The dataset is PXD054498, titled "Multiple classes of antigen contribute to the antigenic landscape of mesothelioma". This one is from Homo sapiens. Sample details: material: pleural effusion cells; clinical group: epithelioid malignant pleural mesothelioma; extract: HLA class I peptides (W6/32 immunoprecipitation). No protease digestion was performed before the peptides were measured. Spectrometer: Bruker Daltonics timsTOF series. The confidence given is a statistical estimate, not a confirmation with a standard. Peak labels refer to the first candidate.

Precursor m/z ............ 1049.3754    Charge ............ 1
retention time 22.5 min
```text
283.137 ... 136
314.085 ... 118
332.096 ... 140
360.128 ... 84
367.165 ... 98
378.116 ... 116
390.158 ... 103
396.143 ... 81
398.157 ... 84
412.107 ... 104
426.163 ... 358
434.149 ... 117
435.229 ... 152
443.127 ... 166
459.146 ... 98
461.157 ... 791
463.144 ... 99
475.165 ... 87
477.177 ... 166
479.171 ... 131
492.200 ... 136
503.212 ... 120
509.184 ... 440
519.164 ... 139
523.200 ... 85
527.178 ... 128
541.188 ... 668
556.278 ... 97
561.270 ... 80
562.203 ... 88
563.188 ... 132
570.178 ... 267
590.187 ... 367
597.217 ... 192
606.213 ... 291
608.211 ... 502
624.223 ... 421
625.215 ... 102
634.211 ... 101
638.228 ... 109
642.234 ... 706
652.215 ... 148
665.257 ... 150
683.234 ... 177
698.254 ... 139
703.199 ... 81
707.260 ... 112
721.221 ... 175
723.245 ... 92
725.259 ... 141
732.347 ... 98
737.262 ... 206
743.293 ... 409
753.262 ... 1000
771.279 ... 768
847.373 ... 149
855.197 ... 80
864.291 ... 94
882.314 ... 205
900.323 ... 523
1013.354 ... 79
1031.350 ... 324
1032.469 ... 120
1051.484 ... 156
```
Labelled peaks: y4 = 509.184 | y5 +D = 624.223 | b3 +YFD = 426.163 | b4 +D = 541.188 | b5 +T = 642.234 | b6 +E = 771.279 | b7 +E = 900.323 | y5-H2O = 606.213 | y6-H2O = 721.221 | b6-H2O = 753.262 | b7-H2O = 882.314 | a2 = 283.137 | a6 = 743.293 | precursor-H2O = 1031.350 | internal-DTEE = 475.165 | internal-FDDT = 479.171
Candidate: YFDDTEEM
Reliability: moderate
Other candidates: TM(ox)YETEEM (very low)
Different peptides fit this precursor.
Measured neutral mass: 1048.368 Da